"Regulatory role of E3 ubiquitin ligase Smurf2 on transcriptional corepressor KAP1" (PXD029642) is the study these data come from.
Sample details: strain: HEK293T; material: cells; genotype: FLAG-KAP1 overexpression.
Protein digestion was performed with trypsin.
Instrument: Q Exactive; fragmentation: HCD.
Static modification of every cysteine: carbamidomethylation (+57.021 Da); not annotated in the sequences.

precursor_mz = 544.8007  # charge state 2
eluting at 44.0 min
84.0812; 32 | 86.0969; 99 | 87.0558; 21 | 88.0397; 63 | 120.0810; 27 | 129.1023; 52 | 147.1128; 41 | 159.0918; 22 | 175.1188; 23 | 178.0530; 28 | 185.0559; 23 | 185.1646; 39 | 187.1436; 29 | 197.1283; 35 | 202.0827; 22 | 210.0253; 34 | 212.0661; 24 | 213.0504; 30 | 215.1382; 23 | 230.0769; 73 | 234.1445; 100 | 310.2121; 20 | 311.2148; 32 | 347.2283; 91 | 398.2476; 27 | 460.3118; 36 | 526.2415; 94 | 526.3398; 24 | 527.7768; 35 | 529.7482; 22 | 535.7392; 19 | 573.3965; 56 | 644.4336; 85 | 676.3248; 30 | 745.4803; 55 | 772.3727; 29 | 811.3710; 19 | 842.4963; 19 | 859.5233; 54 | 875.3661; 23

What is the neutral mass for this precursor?
From (m/z − 1.00728) × 2 we get 1087.587 Da.

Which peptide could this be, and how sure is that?
DNNTALLLSK
Estimated confidence: 0.99

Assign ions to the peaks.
{"y1": 147.1128, "y2": 234.1445, "y3": 347.2283, "y4": 460.3118, "y5": 573.3965, "y6": 644.4336, "y7": 745.4803, "y8": 859.5233, "b2": 230.0769, "y1-H2O": 129.1023, "y8-NH3": 842.4963, "b2-H2O": 212.0661, "b2-NH3": 213.0504, "a1": 88.0397, "a2": 202.0827, "imm K-NH3": 84.0812, "imm L/I": 86.0969, "imm N": 87.0558}

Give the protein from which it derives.
Transcription intermediary factor 1-beta (TRIM28, Q13263), residues 356 to 365.